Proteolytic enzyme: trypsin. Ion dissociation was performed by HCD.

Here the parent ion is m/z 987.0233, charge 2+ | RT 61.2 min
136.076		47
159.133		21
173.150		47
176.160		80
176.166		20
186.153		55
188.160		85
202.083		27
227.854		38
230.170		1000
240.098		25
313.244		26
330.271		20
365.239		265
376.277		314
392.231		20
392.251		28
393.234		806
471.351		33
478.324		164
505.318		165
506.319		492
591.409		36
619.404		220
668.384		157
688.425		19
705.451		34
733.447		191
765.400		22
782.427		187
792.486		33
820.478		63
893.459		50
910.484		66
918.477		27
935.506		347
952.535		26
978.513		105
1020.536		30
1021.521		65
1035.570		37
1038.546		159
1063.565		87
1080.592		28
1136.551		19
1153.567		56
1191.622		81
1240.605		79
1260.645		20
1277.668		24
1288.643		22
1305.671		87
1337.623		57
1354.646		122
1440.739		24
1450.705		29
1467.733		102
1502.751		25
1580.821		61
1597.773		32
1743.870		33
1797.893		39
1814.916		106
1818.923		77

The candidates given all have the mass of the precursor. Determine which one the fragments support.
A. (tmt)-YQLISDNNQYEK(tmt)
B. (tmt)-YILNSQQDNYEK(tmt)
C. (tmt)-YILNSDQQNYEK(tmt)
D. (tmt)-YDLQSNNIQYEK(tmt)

(C)
The b and y ions that match come to 9 for A, 17 for B, 21 for C and 7 for D.

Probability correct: 99%
Marked peaks: {"230.17": "tag ion", "393.23": "b1", "506.32": "b2", "935.51": "b6", "376.28": "y1", "365.24": "a1", "619.40": "b3", "733.45": "b4", "782.43": "y4", "505.32": "y2", "478.32": "a2", "1038.55": "y6", "668.38": "y3", "1354.65": "y9", "978.51": "precursor-NH3(2+)", "1467.73": "y10", "1063.57": "b7", "1305.67": "b9", "1191.62": "b8", "1240.61": "y8", "910.48": "y5", "1021.52": "y6-NH3", "820.48": "b5", "1580.82": "y11", "1337.62": "y9-NH3", "1153.57": "y7", "893.46": "y5-NH3", "136.08": "imm Y", "1035.57": "a7", "591.41": "a3", "705.45": "a4", "792.49": "a5", "1597.77": "b11", "1020.54": "y6-H2O", "202.08": "NS internal", "918.48": "b6-NH3", "1277.67": "a9", "765.40": "y4-NH3", "1288.64": "b9-NH3", "1136.55": "y7-NH3"}